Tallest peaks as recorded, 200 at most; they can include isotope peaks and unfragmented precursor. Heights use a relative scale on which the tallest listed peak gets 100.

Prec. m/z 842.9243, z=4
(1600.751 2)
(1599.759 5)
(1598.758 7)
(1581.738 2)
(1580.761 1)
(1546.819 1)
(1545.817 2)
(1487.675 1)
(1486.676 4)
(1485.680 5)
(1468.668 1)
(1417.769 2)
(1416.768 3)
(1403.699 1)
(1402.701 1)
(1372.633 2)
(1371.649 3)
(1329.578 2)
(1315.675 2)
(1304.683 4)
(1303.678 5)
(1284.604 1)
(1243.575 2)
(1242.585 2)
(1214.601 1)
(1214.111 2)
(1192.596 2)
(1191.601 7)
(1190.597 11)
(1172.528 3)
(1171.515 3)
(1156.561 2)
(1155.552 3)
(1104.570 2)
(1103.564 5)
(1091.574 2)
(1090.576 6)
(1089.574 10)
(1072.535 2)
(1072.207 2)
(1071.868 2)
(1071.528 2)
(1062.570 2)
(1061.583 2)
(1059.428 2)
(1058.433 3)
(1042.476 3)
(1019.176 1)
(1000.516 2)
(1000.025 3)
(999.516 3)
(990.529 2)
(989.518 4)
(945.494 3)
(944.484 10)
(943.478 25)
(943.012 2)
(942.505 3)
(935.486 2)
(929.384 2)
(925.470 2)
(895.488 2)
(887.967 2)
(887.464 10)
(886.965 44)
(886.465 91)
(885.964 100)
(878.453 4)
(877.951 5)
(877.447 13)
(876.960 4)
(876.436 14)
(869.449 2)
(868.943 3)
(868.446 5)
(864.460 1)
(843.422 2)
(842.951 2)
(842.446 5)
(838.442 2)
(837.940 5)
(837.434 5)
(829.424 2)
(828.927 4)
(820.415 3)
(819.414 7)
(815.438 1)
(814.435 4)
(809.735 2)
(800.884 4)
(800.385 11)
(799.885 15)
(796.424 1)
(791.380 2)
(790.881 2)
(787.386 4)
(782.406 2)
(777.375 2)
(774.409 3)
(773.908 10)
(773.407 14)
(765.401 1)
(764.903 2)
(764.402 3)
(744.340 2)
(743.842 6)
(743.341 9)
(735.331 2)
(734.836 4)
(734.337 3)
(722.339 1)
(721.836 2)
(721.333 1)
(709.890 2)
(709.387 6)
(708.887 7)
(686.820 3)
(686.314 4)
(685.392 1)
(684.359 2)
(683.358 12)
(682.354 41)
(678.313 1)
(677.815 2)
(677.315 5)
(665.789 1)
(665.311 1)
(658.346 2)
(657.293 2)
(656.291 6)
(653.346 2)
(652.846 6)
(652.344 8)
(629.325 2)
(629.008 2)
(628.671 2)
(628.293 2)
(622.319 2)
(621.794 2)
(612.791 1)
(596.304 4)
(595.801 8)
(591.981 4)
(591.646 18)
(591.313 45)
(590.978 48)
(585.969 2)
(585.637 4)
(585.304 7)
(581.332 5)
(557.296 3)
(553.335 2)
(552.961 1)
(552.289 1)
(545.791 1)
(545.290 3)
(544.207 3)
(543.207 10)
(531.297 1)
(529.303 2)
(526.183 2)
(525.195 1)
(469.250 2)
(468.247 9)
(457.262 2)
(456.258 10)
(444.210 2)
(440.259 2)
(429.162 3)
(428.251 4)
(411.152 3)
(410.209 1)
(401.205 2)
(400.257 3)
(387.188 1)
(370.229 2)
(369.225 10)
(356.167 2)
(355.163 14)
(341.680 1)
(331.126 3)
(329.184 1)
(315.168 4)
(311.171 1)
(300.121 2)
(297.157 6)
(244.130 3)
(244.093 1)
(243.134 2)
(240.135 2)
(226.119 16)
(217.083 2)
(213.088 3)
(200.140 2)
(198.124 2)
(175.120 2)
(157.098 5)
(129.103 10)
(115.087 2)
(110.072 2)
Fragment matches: 175.12 [y1], 369.23 [y3], 456.26 [y4], 585.30 [y5], 682.35 [y6], 341.68 [y6^2+], 819.41 [y7], 410.21 [y7^2+], 876.44 [y8], 989.52 [y9], 1103.56 [y10], 552.29 [y10^2+], 1190.60 [y11], 595.80 [y11^2+], 1303.68 [y12], 652.34 [y12^2+], 1416.77 [y13], 708.89 [y13^2+], 1545.82 [y14], 773.41 [y14^2+], 837.43 [y15^2+], 885.96 [y16^2+], 590.98 [y16^3+], 942.51 [y17^2+], 628.67 [y17^3+], 1071.53 [y29^3+], 157.10 [b2], 244.13 [b3], 315.17 [b4], 428.25 [b5], 557.30 [b6], 685.39 [b7], 814.44 [b8], 943.48 [b9], 1155.55 [b11], 1242.59 [b12], 621.79 [b12^2+], 686.31 [b13^2+], 1485.68 [b14], 743.34 [b14^2+], 1598.76 [b15], 799.89 [b15^2+], 401.21 [y7-H2O^2+], 764.40 [y14-H2O^2+], 828.93 [y15-NH3^2+], 876.96 [y16-H2O^2+], 226.12 [b3-H2O], 297.16 [b4-H2O], 796.42 [b8-H2O], 925.47 [b9-H2O], 612.79 [b12-H2O^2+], 677.32 [b13-H2O^2+], 734.34 [b14-H2O^2+], 734.84 [b14-NH3^2+], 1580.76 [b15-H2O], 1581.74 [b15-NH3], 790.88 [b15-H2O^2+], 129.10 [a2], 400.26 [a5], 529.30 [a6], 1214.60 [a12], 213.09 [internal PD], 217.08 [internal SE], 243.13 [internal LE], 244.09 [internal EN], 300.12 [internal PDS], 331.13 [internal SEN], 355.16 [internal PQE], 387.19 [internal EKE], 429.16 [internal EPDS], 444.21 [internal SENI], 468.25 [internal IPQE], 543.21 [internal PDSEN], 581.33 [internal PQELL], 656.29 [internal PDSENI], 110.07 [imm. H], 356.17 [internal PQE isotope], 370.23 [y3 isotope], 457.26 [y4 isotope], 469.25 [internal IPQE isotope], 544.21 [internal PDSEN isotope], 591.31 [y16^3+ isotope], 591.65 [y16^3+ 2nd isotope], 591.98 [y16^3+ 3rd isotope], 596.30 [y11^2+ isotope], 629.01 [y17^3+ isotope], 652.85 [y12^2+ isotope], 653.35 [y12^2+ 2nd isotope], 657.29 [internal PDSENI isotope], 677.82 [b13-H2O^2+ isotope], 678.31 [b13-H2O^2+ 2nd isotope], 683.36 [y6 isotope], 684.36 [y6 2nd isotope], 686.82 [b13^2+ isotope], 709.39 [y13^2+ isotope], 709.89 [y13^2+ 2nd isotope], 735.33 [b14-NH3^2+ isotope], 743.84 [b14^2+ isotope], 744.34 [b14^2+ 2nd isotope], 764.90 [y14-H2O^2+ isotope], 765.40 [y14-H2O^2+ 2nd isotope], 773.91 [y14^2+ isotope], 774.41 [y14^2+ 2nd isotope], 791.38 [b15-H2O^2+ isotope], 800.39 [b15^2+ isotope], 800.88 [b15^2+ 2nd isotope], 815.44 [b8 isotope], 820.42 [y7 isotope], 829.42 [y15-NH3^2+ isotope], 837.94 [y15^2+ isotope], 838.44 [y15^2+ 2nd isotope], 877.45 [y8 isotope], 878.45 [y8 2nd isotope], 886.47 [y16^2+ isotope], 886.97 [y16^2+ 2nd isotope], 887.46 [y16^2+ 3rd isotope], 943.01 [y17^2+ isotope], 944.48 [b9 isotope], 945.49 [b9 2nd isotope], 990.53 [y9 isotope], 1071.87 [y29^3+ isotope], 1072.21 [y29^3+ 2nd isotope], 1072.54 [y29^3+ 3rd isotope], 1104.57 [y10 isotope], 1156.56 [b11 isotope], 1191.60 [y11 isotope], 1192.60 [y11 2nd isotope], 1304.68 [y12 isotope], 1417.77 [y13 isotope], 1486.68 [b14 isotope], 1487.68 [b14 2nd isotope], 1546.82 [y14 isotope], 1599.76 [b15 isotope], 1600.75 [b15 2nd isotope]
Top candidate: GVSALEKEEPDSENIPQELLSNLGHPESPPR (99%)
Mods: none; Calculated monoisotopic mass: 3367.6532 Da; Precursor error: +4.4 ppm; Share of listed intensity explained: 86%; Cleavages seen: 27 of 30; Protein match: S-phase kinase-associated protein 2 (SKP2, Q13309); Species: Homo sapiens; Neutral mass: 3367.668 Da

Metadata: The specimen is from Homo sapiens. Precursors were fragmented using HCD.